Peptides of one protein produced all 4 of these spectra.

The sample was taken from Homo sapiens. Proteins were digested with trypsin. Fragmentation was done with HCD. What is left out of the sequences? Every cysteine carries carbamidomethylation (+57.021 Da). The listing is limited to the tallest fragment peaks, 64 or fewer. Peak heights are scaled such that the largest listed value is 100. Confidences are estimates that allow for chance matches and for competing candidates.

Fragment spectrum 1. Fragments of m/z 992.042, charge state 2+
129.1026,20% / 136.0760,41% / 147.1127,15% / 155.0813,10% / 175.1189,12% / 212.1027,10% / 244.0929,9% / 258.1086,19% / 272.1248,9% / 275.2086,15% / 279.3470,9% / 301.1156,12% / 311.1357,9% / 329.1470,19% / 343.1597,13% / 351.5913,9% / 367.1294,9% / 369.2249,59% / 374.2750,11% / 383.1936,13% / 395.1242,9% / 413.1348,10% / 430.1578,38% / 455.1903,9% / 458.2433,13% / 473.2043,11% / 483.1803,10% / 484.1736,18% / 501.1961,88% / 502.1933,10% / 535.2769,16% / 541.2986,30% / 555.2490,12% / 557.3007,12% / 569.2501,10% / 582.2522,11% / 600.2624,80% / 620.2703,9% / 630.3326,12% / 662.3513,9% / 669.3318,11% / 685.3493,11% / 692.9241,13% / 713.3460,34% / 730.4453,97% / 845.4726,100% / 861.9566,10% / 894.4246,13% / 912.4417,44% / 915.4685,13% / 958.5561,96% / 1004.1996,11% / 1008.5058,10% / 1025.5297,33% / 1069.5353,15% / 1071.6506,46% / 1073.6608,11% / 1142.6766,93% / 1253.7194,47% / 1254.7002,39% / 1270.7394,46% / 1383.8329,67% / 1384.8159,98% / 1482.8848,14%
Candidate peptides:
  GDQEAVLQAILN(deam)NLEVKK [0.98]
Marked peaks: [(147.11, "y1"), (275.21, "y2"), (374.28, "y3"), (730.45, "y6"), (845.47, "y7"), (958.56, "y8"), (1071.65, "y9"), (1142.68, "y10"), (1270.74, "y11"), (1383.83, "y12"), (1482.88, "y13"), (301.12, "b3"), (430.16, "b4"), (501.20, "b5"), (600.26, "b6"), (713.35, "b7"), (912.44, "b9"), (1025.53, "b10"), (129.10, "y1-18"), (1253.72, "y11-17"), (413.13, "b4-17"), (483.18, "b5-18"), (484.17, "b5-17"), (582.25, "b6-18"), (894.42, "b9-18"), (1008.51, "b10-17"), (685.35, "a7"), (244.09, "internal DQ"), (258.11, "internal QE"), (311.14, "internal QEA-18"), (329.15, "internal QEA"), (343.16, "internal LN(deam)N")]

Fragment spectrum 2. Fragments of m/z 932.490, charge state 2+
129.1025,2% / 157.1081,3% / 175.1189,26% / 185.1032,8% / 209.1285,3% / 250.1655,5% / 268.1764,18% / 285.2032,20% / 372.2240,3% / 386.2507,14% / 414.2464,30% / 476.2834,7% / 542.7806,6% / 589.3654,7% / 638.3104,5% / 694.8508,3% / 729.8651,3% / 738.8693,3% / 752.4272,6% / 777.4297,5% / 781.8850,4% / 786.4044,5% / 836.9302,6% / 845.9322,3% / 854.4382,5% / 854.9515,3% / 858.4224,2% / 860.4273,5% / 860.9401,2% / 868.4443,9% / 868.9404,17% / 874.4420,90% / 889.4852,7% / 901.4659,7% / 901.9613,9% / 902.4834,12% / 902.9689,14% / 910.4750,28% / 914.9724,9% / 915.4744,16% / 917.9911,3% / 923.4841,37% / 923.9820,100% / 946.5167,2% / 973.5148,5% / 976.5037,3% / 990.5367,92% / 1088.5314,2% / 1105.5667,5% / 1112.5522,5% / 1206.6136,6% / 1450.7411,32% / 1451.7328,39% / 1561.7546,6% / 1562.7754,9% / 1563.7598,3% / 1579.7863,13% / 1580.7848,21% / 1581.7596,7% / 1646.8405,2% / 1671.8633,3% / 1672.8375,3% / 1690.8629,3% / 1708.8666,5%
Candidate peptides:
  KREPFTDTHYLSLTR [0.99]
Marked peaks: [(175.12, "y1"), (476.28, "y4"), (589.37, "y5"), (752.43, "y6"), (889.49, "y7"), (990.54, "y8"), (1105.57, "y9"), (1206.61, "y10"), (1450.74, "y12"), (1579.79, "y13"), (868.44, "y14^2"), (285.20, "b2"), (414.25, "b3"), (874.44, "b7"), (1112.55, "b9"), (638.31, "b10^2"), (694.85, "b11^2"), (157.11, "y1-18"), (372.22, "y3-17"), (973.51, "y8-17"), (1088.53, "y9-17"), (1561.75, "y13-18"), (781.89, "y13-17^2"), (268.18, "b2-17"), (786.40, "b13-17^2"), (1671.86, "b14-18"), (1672.84, "b14-17"), (836.93, "b14-17^2"), (386.25, "a3"), (923.48, "precursor-18^2"), (923.98, "precursor-17^2"), (868.94, "y14^2 isotope"), (1451.73, "y12 isotope"), (1580.78, "y13 isotope")]

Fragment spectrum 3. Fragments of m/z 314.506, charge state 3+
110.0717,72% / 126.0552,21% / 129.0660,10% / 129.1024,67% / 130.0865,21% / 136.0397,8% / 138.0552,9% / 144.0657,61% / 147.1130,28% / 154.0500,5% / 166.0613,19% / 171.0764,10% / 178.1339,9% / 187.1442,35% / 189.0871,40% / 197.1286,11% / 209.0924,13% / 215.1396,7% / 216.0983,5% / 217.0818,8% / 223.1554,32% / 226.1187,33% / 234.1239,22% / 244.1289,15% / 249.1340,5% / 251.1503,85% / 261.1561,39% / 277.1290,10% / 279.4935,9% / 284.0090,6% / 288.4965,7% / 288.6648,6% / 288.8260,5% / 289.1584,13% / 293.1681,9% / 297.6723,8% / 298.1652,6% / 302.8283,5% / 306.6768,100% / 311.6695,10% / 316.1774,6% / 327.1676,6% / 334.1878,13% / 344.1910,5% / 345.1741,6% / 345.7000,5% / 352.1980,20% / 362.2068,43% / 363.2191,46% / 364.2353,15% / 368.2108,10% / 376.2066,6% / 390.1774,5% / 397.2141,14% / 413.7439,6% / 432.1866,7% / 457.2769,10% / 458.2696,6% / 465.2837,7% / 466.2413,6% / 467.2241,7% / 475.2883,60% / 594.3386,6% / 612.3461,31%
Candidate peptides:
  DTLHLTNK [0.99]
Marked peaks: [(147.11, "y1"), (261.16, "y2"), (362.21, "y3"), (475.29, "y4"), (612.35, "y5"), (306.68, "y5^2"), (363.22, "y6^2"), (413.74, "y7^2"), (217.08, "b2"), (467.22, "b4"), (129.10, "y1-18"), (130.09, "y1-17"), (244.13, "y2-17"), (344.19, "y3-18"), (345.17, "y3-17"), (457.28, "y4-18"), (594.34, "y5-18"), (297.67, "y5-18^2"), (298.17, "y5-17^2"), (189.09, "a2"), (187.14, "internal TL-28"), (197.13, "internal TL-18"), (215.14, "internal TL"), (216.10, "internal TN"), (223.16, "internal LH-28"), (251.15, "internal LH"), (334.19, "internal TLH-18"), (352.20, "internal TLH"), (364.24, "internal LHL"), (465.28, "internal TLHL"), (466.24, "internal HLTN"), (110.07, "imm(H)")]

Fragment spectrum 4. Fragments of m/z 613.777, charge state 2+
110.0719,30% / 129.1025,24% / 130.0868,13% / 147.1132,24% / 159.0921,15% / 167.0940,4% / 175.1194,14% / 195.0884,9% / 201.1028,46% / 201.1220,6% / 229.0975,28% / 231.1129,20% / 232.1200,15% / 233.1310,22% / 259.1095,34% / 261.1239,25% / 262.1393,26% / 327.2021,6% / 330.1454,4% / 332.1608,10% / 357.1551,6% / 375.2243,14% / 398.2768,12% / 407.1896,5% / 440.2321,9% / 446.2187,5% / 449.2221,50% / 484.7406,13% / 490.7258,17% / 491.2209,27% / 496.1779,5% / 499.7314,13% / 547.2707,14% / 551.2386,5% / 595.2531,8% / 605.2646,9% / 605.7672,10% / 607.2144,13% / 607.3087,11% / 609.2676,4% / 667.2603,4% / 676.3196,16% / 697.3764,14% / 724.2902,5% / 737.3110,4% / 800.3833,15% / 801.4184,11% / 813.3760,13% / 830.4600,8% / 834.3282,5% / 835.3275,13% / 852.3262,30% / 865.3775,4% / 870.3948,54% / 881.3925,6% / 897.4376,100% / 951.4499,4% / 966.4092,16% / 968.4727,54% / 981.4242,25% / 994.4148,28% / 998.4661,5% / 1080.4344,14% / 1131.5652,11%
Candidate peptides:
  (ac)-WQGHEGDIDK [0.99]
Marked peaks: [(147.11, "y1"), (262.14, "y2"), (375.22, "y3"), (547.27, "y5"), (676.32, "y6"), (813.38, "y7"), (407.19, "y7^2"), (870.39, "y8"), (998.47, "y9"), (499.73, "y9^2"), (229.10, "b1"), (357.16, "b2"), (551.24, "b4"), (737.31, "b6"), (852.33, "b7"), (1080.43, "b9"), (129.10, "y1-18"), (130.09, "y1-17"), (330.15, "y6-17^2"), (981.42, "y9-17"), (490.73, "y9-18^2"), (491.22, "y9-17^2"), (834.33, "b7-18"), (201.10, "a1"), (605.26, "precursor-17^2"), (167.09, "internal GH-28"), (195.09, "internal GH"), (110.07, "imm(H)"), (159.09, "imm(W)"), (605.77, "precursor-17^2 isotope")]

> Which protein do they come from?
Beta-1,3-galactosyl-O-glycosyl-glycoprotein beta-1,6-N-acetylglucosaminyltransferase 3 (GCNT3, O95395).

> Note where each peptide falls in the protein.
GDQEAVLQAILNNLEVKK (76-93), KREPFTDTHYLSLTR (94-108), DTLHLTNK (274-281), WQGHEGDIDK (366-375).

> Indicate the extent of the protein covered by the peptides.
They cover 51 of 438 residues (12%).